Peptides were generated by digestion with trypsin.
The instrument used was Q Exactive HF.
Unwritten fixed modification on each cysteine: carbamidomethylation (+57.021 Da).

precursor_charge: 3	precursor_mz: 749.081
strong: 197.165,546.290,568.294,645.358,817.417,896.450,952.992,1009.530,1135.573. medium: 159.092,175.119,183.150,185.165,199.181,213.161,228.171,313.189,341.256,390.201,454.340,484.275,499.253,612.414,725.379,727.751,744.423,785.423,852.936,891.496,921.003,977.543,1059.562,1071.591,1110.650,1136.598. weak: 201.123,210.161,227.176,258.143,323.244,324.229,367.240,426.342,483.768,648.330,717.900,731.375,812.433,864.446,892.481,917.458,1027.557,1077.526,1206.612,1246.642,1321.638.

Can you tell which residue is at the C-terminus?
K, lysine.

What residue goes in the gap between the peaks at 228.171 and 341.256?
Difference 113.085, in line with leucine or isoleucine (L/I) (residue mass 113.084).

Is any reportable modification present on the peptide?
Yes. Present: oxidation on M13.

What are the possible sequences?
KVIISAPSKDAPM[Oxidation]FVVGVNEK (secure, 99%)

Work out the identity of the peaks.
y_15^2 817.42 | y_5 546.29 | y_17^2 896.45 | y_6 645.36 | y_19^2 1009.53 | y_18^2 952.99 | y_10^2 568.29 | y_10 1135.57 | b_3 341.26 | y_15-CH4SO^2 785.42 | y_19-CH4SO^2 977.54 | y_8 891.50 | internal-PSKDA 499.25 | b_11 1110.65 | y_10-CH4SO 1071.59 | y_3 390.20 | y_16^2 852.94 | b_2 228.17 | y_7 744.42 | b_6 612.41 | b_4 454.34 | y_13^2 725.38 | internal-II-CO 199.18 | internal-VI 213.16 | internal-VI-CO 185.17 | precursor-CH4SO^3 727.75 | internal-PSK 313.19 | y_12 1321.64 | internal-II 227.18 | b_3-H2O 323.24 | y_11 1206.61 | a_4 426.34 | b_3-NH3 324.23 | internal-IS 201.12 | b_2-H2O 210.16 | y_2-H2O 258.14